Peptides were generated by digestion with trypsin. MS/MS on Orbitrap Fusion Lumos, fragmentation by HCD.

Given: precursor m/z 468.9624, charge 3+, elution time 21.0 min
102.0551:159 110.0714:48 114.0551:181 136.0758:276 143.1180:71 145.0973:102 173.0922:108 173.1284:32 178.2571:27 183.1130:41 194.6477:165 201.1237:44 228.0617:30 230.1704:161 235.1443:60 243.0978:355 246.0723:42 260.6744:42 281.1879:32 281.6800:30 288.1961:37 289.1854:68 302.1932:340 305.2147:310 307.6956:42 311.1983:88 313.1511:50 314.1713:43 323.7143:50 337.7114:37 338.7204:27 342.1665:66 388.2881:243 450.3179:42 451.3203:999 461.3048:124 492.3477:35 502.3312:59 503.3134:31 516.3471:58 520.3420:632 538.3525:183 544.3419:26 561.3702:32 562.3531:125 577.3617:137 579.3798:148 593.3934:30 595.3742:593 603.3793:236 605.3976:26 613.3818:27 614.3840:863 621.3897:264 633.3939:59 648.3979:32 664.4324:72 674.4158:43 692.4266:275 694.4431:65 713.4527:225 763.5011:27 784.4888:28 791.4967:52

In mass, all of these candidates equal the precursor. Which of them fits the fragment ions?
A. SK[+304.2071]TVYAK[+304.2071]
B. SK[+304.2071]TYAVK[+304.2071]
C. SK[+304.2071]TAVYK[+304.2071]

Option C: SK[+304.2071]TAVYK[+304.2071]. b and y ions that find a matching peak: 6 for A, 6 for B and 11 for C.

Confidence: probable, 95%
Ion assignments:
136.0758	Imm-Y
145.0973	internal TA-CO
173.0922	internal TA
260.6744	b2(2+)
302.1932	b3-H2O(2+)
305.2147	tag ion
307.6956	y2(2+)
311.1983	b3(2+)
337.7114	b4-H2O(2+)
451.3203	y1
492.3477	a2
502.3312	b2-H2O
503.3134	b2-NH3
520.3420	b2
593.3934	a3
603.3793	b3-H2O
605.3976	internal K[+304.2071]TA
614.3840	y2
621.3897	b3
664.4324	a4
674.4158	b4-H2O
692.4266	b4
713.4527	y3
763.5011	a5
784.4888	y4
791.4967	b5